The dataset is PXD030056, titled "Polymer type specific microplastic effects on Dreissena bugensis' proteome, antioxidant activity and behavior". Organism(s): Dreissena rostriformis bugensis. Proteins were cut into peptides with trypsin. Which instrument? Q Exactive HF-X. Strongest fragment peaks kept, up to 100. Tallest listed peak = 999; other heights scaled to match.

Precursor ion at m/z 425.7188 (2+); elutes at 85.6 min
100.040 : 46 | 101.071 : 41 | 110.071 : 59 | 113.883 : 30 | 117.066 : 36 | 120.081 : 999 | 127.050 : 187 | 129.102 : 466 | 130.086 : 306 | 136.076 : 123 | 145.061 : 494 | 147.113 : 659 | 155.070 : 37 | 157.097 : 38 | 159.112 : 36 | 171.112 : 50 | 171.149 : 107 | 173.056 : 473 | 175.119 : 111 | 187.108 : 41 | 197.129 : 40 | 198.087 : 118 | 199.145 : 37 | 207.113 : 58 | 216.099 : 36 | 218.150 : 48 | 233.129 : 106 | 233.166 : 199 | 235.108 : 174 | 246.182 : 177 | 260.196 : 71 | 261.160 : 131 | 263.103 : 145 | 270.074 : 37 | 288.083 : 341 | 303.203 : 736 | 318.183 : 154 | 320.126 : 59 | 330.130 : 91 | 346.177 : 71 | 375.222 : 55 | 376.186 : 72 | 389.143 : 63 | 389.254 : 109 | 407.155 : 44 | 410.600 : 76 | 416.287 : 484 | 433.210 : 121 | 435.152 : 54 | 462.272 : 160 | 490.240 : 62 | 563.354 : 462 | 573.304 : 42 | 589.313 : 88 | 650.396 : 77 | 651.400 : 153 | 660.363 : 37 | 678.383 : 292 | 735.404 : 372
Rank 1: N(deam)GDFLGVK
Estimated probability: 0.99
PTMs: deamidation on N1; Chemical formula: C38H59N9O13; Intensity explained: 75%; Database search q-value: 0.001; From protein: Eukaryotic translation initiation factor 3 subunit B (DPMN_035275, A0A9D4M701); Precursor neutral mass: 849.423 Da; Stretches of unproven order: none
Ions assigned: 120.081 F immonium, 129.102 y1-H2O, 130.086 y1-NH3, 145.061 a2, 147.113 y1, 157.097 GV internal, 171.112 LG internal, 173.056 b2, 233.166 FL-CO internal, 235.108 DF-CO internal, 246.182 y2, 261.160 FL internal, 263.103 DF internal, 270.074 b3-H2O, 288.083 b3, 303.203 y3, 318.183 FLG internal, 320.126 GDF internal, 376.186 DFL internal, 407.155 a4, 416.287 y4, 433.210 GDFL internal, 435.152 b4, 563.354 y5, 678.383 y6, 735.404 y7